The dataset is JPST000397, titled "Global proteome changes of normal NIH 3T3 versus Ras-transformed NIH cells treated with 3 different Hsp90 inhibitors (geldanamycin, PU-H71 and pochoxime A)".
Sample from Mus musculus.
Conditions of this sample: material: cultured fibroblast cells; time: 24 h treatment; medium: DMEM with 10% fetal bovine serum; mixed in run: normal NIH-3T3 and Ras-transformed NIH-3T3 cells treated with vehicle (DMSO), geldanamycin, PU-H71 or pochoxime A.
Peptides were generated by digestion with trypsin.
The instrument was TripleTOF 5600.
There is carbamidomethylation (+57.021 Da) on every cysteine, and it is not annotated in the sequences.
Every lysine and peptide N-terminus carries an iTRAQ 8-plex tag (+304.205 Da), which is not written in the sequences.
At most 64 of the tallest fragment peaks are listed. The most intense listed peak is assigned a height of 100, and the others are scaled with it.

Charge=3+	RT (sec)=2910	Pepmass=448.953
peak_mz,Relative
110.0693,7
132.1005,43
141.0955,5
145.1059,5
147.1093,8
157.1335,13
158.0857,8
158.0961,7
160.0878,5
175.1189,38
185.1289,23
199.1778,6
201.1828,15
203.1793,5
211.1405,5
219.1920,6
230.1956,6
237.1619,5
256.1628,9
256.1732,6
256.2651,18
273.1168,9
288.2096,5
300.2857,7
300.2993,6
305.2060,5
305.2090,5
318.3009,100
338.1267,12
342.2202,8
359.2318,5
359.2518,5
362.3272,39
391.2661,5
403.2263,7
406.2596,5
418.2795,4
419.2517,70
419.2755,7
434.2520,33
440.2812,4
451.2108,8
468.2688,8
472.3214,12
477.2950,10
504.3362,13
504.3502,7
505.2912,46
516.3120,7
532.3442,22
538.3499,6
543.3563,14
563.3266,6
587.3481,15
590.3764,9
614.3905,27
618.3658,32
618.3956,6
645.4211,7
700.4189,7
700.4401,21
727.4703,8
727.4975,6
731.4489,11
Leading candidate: EALLAALALR
Reliability: 0.99
Mods: only the fixed ones | Molecular formula: C54[13C]7H109N16[15N]O16 | Cleavages seen: 8 of 9 | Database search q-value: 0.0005 | From protein: Rho guanine nucleotide exchange factor 40 (Arhgef40, Q3UPH7) | Protein positions: 898-907 | Organism: Mus musculus | Observed mass: 1343.837 Da
Fragment matches:
505.2912: b2
175.1189: y1
434.2520: b1
618.3658: b3
614.3905: y6
543.3563: y5
472.3214: y4
731.4489: b4
477.2950: a2
256.1628: internal LAA
590.3764: a3
342.2202: y3-NH3
727.4703: y7
359.2318: y3
406.2596: a1
305.2090: tag ion